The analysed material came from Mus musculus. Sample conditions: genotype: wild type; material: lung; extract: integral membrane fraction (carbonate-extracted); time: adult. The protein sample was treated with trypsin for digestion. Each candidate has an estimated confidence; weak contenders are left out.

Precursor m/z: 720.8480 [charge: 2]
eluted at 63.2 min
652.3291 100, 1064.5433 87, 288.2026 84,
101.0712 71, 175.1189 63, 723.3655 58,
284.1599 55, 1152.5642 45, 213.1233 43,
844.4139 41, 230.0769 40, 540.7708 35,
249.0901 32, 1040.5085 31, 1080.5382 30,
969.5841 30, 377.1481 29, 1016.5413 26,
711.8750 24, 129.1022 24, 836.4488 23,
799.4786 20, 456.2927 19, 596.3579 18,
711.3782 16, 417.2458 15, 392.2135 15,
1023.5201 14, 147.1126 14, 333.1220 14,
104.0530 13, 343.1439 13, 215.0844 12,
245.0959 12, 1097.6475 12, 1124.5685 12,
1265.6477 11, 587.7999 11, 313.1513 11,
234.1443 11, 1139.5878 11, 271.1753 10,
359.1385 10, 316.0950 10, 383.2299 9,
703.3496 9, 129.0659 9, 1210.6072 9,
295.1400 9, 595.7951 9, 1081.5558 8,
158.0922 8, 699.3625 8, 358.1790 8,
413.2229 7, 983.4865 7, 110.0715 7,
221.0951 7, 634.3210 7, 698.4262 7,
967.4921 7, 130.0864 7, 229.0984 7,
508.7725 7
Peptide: M(+15.99)TQPMIAPYSASK (tentative); else MTQPM(+15.99)IAPYSASK (tentative)
The peaks do not settle the modification site.
Fragment matches, assuming the first: 147.11 -> y1; 234.14 -> y2; 392.21 -> y4; 652.33 -> y6; 723.37 -> y7; 836.45 -> y8; 967.49 -> y9; 1064.54 -> y10; 249.09 -> b2; 377.15 -> b3; 129.10 -> y1-H2O; 130.09 -> y1-NH3; 634.32 -> y6-H2O; 587.80 -> y11-H2O^2; 313.15 -> b3-CH4SO; 359.14 -> b3-H2O; 221.10 -> a2; 413.22 -> int(PMIA); 101.07 -> immonium Q; 104.05 -> immonium M